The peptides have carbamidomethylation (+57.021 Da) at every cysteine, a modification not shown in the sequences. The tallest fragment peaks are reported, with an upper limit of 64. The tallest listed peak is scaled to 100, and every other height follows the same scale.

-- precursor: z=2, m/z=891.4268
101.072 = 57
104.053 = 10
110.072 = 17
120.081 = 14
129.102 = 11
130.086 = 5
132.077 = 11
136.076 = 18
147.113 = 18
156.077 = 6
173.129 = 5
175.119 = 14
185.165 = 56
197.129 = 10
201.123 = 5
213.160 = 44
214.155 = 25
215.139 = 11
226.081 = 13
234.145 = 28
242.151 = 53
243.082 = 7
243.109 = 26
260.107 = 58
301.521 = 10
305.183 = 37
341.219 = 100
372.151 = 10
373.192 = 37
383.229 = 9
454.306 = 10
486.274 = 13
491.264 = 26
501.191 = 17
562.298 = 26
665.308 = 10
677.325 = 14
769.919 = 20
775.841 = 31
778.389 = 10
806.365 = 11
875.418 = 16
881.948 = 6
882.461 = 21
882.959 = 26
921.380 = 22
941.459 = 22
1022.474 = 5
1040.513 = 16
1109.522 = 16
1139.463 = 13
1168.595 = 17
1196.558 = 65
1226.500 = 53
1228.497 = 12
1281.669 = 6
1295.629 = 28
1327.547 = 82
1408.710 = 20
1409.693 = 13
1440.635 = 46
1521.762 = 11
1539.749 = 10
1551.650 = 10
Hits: {"NQEEIQVYIMQVCK": "high"}
PTMs: only the fixed ones | Elemental formula: C76H124N20O25S2 | Precursor error: -5.5 ppm | Bond coverage: 9 of 13 | Protein: Armadillo repeat containing 10 (ARMC10, A0A8V0Y2S1) | Residues: 145-158 | Protein's organism: Gallus gallus | Neutral mass: 1780.839 Da
Explained peaks: 147.113 = y1; 665.308 = y5; 778.389 = y6; 941.459 = y7; 1040.513 = y8; 1168.595 = y9; 1281.669 = y10; 1539.749 = y12; 243.109 = b2; 372.151 = b3; 501.191 = b4; 129.102 = y1-18; 130.086 = y1-17; 1521.762 = y12-18; 226.081 = b2-17; 101.072 = imm. Q; 104.053 = imm. M; 136.076 = imm. Y

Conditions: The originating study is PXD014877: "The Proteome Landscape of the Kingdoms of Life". Sample conditions: organism: Gallus gallus; fraction: high-pH fraction 7. The protein sample was treated with trypsin for digestion. Fragmentation was carried out by HCD, with Q Exactive as the instrument.